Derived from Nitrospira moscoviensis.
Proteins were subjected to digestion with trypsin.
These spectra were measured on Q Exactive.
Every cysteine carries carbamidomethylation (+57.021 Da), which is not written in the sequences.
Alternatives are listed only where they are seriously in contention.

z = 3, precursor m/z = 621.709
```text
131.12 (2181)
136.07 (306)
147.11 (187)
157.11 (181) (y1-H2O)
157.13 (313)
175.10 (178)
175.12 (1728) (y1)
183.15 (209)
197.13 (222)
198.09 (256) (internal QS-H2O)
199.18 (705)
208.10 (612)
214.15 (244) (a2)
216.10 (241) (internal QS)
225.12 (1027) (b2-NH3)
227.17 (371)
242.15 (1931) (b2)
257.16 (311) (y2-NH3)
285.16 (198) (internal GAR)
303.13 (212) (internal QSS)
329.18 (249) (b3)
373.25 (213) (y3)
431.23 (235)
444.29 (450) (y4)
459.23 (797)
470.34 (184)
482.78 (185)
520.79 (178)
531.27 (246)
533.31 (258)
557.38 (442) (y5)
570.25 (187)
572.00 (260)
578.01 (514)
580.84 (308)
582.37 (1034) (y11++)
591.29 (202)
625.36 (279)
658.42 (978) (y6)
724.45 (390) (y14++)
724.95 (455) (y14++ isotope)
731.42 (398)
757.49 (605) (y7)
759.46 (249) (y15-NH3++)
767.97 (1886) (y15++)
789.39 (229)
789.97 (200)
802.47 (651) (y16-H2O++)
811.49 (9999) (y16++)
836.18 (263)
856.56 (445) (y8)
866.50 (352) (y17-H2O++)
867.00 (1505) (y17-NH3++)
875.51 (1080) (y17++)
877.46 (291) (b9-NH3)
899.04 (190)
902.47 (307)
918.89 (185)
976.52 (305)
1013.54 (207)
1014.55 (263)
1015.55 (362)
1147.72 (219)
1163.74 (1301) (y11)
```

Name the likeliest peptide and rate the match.
IQSSGARPPIVVTLAVVR (prob. 99%)

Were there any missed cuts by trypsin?
No.

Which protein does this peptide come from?
PilZ domain-containing protein (NITMOv2_1315, A0A0K2G9W6), residues 54 to 71.

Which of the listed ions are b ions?
b2 and b3.

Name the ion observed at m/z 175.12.
m/z 175.12, ion y1, the last residue (R), charge 1+.